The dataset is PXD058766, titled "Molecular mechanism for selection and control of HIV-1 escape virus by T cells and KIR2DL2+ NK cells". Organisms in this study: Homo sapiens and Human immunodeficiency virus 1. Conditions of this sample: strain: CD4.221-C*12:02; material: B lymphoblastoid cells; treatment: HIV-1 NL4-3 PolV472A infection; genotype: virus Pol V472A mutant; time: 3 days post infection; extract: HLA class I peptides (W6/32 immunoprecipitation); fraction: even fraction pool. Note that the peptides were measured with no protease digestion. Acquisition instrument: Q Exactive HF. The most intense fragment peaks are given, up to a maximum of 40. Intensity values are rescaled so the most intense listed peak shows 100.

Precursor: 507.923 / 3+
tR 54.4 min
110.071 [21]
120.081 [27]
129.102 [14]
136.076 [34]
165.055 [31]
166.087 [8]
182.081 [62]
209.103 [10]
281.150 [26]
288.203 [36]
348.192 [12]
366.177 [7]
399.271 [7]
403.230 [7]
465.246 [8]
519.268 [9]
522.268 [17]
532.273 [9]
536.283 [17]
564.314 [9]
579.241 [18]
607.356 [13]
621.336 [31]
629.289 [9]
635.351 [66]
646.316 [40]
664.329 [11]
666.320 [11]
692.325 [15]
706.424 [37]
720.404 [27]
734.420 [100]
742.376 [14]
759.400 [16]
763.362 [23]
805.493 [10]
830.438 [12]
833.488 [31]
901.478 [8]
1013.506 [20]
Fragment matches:
288.20,y2
403.23,y3
532.27,y4
646.32,y5
759.40,y6
830.44,y7
579.24,b5
692.33,b6
763.36,b7
629.29,y5-NH3
742.38,y6-NH3
664.33,a6
348.19,internal-YIA
136.08,imm(Y)
Possible identities:
1) DGKDYIALNEDLR (tentative)
2) DGKDYLALNEDLR (tentative)
Neutral mass: 1520.747 Da
Probable co-eluting peptide: IGVEHVVVY, 2+, precursor 507.78. Ions: y1 182.08, y2 281.15, b5 536.28, b6 635.35, b7 734.42, b8 833.49, y8 901.48